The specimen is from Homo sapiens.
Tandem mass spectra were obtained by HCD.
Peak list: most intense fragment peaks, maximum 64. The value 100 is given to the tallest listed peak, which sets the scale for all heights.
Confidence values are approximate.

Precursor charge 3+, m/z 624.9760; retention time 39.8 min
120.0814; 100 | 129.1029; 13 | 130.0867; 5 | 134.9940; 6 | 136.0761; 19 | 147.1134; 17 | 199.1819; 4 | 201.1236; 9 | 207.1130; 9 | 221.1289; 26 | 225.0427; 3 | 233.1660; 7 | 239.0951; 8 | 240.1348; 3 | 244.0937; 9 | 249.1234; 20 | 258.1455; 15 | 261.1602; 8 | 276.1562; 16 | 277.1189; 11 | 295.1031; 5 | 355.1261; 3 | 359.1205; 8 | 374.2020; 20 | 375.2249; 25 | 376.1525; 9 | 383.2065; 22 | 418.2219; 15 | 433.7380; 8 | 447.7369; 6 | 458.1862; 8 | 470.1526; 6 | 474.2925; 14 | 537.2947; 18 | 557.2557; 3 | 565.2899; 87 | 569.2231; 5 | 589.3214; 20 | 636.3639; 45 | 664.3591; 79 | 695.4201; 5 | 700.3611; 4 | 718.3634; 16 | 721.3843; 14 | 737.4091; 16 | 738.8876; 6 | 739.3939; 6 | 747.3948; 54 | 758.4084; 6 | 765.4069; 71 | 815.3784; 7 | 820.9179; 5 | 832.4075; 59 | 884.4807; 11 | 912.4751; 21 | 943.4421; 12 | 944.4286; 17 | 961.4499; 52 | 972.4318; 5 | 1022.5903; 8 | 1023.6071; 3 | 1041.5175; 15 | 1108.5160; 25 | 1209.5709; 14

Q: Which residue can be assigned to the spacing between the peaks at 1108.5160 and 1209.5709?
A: The spacing comes out at 101.0549. That corresponds to threonine (T), residue mass 101.0477.

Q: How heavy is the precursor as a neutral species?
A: A neutral mass of 1871.906 Da follows from (m/z − 1.00728) × 3.

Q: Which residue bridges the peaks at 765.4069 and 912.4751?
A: Between the peaks lies a gap of 147.0682, matching phenylalanine (F), for which the residue mass is 147.0684.

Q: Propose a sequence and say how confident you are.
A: RGFGFVTFENEDVVEK [99%]

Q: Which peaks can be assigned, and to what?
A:
mz,ion
147.11,y1
276.16,y2
375.22,y3
474.29,y4
589.32,y5
718.36,y6
832.41,y7
961.45,y8
1108.52,y9
1209.57,y10
418.22,b4
565.29,b5
664.36,b6
765.41,b7
383.21,b7^2+
912.48,b8
1041.52,b9
129.10,y1-18
130.09,y1-17
258.15,y2-18
815.38,y7-17
943.44,y8-18
944.43,y8-17
747.39,b7-18
374.20,b7-18^2+
447.74,b8-18^2+
537.29,a5
636.36,a6
737.41,a7
884.48,a8
201.12,int(VT)
221.13,int(TF-28)
244.09,int(EN)
249.12,int(TF)
277.12,int(FE)
359.12,int(NED)
458.19,int(NEDV)
120.08,Imm-F

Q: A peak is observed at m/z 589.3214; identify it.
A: The peak at m/z 589.3214 comes from y5, that is, the last 5 residues (DVVEK), charge 1+.

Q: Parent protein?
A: RNA-binding protein Musashi homolog 2 (MSI2, Q96DH6), residues 151 to 166.